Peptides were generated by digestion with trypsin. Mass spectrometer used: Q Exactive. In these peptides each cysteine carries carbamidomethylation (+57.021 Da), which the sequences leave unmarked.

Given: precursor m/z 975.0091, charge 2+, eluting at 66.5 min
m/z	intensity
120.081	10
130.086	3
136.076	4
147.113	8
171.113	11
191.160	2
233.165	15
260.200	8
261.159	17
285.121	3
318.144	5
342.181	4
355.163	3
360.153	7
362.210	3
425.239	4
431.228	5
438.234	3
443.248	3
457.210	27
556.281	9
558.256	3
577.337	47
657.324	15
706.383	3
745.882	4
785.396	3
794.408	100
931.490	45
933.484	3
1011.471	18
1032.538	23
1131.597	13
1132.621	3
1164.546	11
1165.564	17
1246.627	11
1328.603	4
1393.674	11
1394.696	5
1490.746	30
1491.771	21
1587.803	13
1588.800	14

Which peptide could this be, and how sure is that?
LFTPPFDVTPQEPGYIK (almost certain)

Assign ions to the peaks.
794.41 y(14)^2, 577.34 y(5), 931.49 y(8), 1490.75 y(13), 457.21 internal-PPFD, 1032.54 y(9), 261.16 b(2), 657.32 internal-PPFDVT, 233.17 a(2), 1588.80 y(14) 13C, 1131.60 y(10), 1587.80 y(14), 1246.63 y(11), 120.08 imm F, 556.28 internal-PPFDV, 147.11 y(1), 260.20 y(2), 360.15 internal-PFD, 431.23 internal-PGYI, 318.14 internal-PGY, 136.08 imm Y, 745.88 y(13)^2, 342.18 internal-PPF, 785.40 y(14)-18^2, 355.16 internal-PQE, 706.38 y(6), 362.21 b(3), 130.09 y(1)-17

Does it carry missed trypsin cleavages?
None present.